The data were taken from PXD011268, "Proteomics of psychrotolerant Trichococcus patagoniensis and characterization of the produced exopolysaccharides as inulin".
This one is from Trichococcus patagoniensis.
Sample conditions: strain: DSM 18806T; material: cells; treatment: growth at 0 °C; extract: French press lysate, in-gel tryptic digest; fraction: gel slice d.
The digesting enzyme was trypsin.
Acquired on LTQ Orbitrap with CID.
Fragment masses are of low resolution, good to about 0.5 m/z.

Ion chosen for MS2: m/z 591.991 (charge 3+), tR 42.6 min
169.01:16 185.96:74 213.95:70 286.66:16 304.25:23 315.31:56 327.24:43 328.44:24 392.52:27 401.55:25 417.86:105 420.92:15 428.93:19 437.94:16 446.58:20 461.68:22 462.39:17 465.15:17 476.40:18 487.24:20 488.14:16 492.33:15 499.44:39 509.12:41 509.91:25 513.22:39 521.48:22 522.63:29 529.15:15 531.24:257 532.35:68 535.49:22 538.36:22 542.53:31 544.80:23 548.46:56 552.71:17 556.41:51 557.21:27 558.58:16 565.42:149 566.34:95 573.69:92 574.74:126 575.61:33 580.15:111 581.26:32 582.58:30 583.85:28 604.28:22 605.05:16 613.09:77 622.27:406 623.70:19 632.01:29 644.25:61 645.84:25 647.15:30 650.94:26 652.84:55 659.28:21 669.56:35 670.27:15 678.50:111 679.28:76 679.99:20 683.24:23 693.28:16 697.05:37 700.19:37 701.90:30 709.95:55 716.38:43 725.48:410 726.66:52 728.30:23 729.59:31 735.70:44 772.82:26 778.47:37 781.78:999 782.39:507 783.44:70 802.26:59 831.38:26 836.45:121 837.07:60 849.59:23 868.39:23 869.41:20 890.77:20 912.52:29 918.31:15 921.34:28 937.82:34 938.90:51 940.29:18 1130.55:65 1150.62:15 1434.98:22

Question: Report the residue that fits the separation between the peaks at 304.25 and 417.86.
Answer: Delta = 113.61; match: asparagine (N) (residue mass 114.04).

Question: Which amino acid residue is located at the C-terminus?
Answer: Arginine, written R.

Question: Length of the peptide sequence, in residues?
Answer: 15 amino acid residues.

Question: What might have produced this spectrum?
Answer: AMLRDLTTDLLINER - 99%

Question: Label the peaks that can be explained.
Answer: 622.27 b11²⁺ | 531.24 y4 | 565.42 b10²⁺ | 678.50 b12²⁺ | 417.86 y3 | 532.35 y4 iso1 | 1130.55 b10 | 644.25 y5 | 513.22 y4-H2O | 700.19 b6 | 304.25 y2 | 683.24 b6-NH3

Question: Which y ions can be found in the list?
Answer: y2, y3, y4 and y5.